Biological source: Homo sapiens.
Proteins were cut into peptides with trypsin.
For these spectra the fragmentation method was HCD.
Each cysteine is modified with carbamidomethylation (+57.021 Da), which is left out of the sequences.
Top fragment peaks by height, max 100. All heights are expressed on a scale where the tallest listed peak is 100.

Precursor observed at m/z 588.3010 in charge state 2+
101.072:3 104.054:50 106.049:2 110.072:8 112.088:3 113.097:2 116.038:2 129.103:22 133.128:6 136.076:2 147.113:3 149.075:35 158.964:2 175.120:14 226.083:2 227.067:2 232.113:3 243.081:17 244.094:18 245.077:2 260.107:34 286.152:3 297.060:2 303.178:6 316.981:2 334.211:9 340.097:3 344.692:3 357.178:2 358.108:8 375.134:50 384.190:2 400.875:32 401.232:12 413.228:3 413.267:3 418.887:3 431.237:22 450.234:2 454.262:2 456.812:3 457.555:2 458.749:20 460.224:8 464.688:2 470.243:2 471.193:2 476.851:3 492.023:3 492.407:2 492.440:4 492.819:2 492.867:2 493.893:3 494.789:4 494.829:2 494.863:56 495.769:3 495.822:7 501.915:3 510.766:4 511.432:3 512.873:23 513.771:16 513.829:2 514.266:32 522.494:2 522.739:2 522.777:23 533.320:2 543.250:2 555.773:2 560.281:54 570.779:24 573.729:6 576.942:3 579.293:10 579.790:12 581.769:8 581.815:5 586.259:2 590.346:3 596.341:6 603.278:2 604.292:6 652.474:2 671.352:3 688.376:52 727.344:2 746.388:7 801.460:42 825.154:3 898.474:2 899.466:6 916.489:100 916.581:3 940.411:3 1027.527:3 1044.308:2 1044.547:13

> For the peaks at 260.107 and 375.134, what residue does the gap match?
The observed gap, 115.027, agrees with the residue mass of aspartate (D), 115.027.

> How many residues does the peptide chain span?
Its length is 9 residues.

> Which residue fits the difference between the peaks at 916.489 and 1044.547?
Gap of 128.058 observed, consistent with residue mass 128.059 for glutamine (Q).

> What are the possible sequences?
MQDLKEQQR
Confidence: near certain, 99%
Runners-up: none close

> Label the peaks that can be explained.
101.072 (Q immonium); 104.054 (M immonium); 112.088 (R-NH3 immonium); 175.120 (y1); 232.113 (a2); 243.081 (b2-NH3); 244.094 (int QD); 260.107 (b2); 286.152 (y2-NH3); 303.178 (y2); 344.692 (y5 2+); 357.178 (int QDL); 358.108 (b3-NH3); 375.134 (b3); 401.232 (y6 2+); 413.228 (y3-H2O); 431.237 (y3); 450.234 (y7-NH3 2+); 458.749 (y7 2+); 471.193 (b4-NH3); 513.771 (y8-H2O 2+); 514.266 (y8-NH3 2+); 522.777 (y8 2+); 543.250 (y4-NH3); 560.281 (y4); 579.293 (prec-H2O 2+); 579.790 (prec-H2O 2+ isotope); 671.352 (y5-NH3); 688.376 (y5); 727.344 (b6-H2O); 801.460 (y6); 898.474 (y7-H2O); 899.466 (y7-NH3); 916.489 (y7); 1027.527 (y8-NH3); 1044.547 (y8)

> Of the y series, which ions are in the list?
y1, y2, y3, y4, y5, y6, y7 and y8.

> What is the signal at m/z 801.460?
The m/z 801.460 peak is y6, meaning the last 6 residues (LKEQQR), charge 1+.

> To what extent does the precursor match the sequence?
We calculate m/z 588.2955, so the error is +9.3 ppm.

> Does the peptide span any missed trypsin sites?
Missed cleavages: 1; C-terminal to K5.